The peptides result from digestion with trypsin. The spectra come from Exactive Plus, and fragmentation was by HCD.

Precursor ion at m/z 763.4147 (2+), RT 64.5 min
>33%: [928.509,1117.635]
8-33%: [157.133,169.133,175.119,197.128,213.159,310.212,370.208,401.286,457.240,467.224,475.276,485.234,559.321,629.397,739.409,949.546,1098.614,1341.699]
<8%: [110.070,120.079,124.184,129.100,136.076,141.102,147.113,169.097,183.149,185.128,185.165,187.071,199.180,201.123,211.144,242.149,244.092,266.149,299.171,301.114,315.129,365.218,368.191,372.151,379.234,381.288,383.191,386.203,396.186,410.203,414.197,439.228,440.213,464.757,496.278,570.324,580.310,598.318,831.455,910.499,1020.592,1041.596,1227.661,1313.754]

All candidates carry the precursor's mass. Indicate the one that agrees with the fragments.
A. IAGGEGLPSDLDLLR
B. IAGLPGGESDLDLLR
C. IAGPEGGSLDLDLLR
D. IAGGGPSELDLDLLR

A, that is, IAGGEGLPSDLDLLR.

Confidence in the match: high, 99%
Fragment ions:
mz,ion
157.133,a2
175.119,y1
185.128,b2
242.149,b3
244.092,internal-GGE
299.171,b4
301.114,internal-GGEG
315.129,internal-AGGE
401.286,y3
410.203,b5-H2O
457.240,a6
464.757,y8^2+
467.224,b6-H2O
485.234,b6
570.324,a7
580.310,b7-H2O
598.318,b7
629.397,y5
831.455,y7
910.499,y8-H2O
928.509,y8
1041.596,y9
1098.614,y10
1227.661,y11
1341.699,y13
Another precursor seems to contribute: VLPVPAPLPPELAGR [z=2] - b2 213.159, b3 310.212, y7 739.409, y9 949.546, y11 1117.635, y13 1313.754